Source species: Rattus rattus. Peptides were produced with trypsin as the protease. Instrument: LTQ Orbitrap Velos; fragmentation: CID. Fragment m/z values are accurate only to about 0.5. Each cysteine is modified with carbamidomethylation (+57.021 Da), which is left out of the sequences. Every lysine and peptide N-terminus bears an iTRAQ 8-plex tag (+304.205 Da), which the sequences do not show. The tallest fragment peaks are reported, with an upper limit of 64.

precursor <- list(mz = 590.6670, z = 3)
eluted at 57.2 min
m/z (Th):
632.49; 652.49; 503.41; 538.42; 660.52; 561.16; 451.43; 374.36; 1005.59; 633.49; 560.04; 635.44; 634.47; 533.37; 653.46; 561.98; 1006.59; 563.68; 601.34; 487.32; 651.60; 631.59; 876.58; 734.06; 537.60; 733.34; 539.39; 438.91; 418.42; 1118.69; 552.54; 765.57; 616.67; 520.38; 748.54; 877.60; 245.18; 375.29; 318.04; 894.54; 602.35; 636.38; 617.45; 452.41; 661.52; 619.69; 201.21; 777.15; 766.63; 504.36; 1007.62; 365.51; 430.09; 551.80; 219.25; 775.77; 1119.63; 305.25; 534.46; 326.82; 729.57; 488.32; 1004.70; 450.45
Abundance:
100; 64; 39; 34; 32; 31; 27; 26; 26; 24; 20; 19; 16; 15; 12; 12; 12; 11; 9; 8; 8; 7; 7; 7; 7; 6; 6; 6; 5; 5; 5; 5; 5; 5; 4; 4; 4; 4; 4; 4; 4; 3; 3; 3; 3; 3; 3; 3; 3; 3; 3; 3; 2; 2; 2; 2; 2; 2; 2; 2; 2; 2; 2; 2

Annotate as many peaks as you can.
451.43 = y1 +K, 538.42 = y2 +S, 652.49 = y3 +N, 326.82 = y3 2+, 765.57 = y4 +L, 894.54 = y5 +E, 418.42 = b1 +L, 533.37 = b2 +D, 632.49 = b3 +V, 729.57 = b4 +P, 876.58 = b5 +M(ox), 1005.59 = b6 +E, 503.41 = b6 2+, 1118.69 = b7 +L, 560.04 = b7 2+, 660.52 = b9 2+ +NS, 520.38 = y2-H2O, 635.44 = y3-NH3, 748.54 = y4-NH3, 452.41 = y1 iso1, 534.46 = b2 iso1, 539.39 = y2 iso1, 633.49 = b3 iso1, 636.38 = y3-NH3 iso1, 653.46 = y3 iso1, 766.63 = y4 iso1, 1006.59 = b6 iso1, 1119.63 = b7 iso1

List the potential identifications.
LDVPM(ox)ELNSK
Estimated confidence: near certain, 99%
Runners-up: none found

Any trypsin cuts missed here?
No missed cleavages.

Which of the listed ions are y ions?
y1, y2, y3, y4 and y5.